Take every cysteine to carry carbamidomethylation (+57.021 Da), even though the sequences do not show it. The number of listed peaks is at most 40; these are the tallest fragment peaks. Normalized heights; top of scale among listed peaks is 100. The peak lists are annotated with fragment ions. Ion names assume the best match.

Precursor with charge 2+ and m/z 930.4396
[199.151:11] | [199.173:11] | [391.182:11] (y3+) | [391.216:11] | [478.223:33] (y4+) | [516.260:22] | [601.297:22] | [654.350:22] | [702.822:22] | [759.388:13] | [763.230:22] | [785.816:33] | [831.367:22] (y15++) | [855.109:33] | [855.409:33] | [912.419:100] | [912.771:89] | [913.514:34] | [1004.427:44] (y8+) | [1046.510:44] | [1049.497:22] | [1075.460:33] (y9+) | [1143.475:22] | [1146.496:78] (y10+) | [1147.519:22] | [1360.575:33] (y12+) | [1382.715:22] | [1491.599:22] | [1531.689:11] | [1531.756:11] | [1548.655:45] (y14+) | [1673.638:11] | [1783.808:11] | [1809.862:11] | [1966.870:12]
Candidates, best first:
1) VVIGMDVAASEFYSEDK (confidence 99%)
Precursor mass error: -0.7 ppm
Matched intensity: 30%
Measured neutral mass: 1858.865 Da

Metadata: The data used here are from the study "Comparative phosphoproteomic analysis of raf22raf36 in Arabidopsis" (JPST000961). Species of origin: Arabidopsis thaliana. Peptides were produced with trypsin as the protease. Instrument = TripleTOF 5600.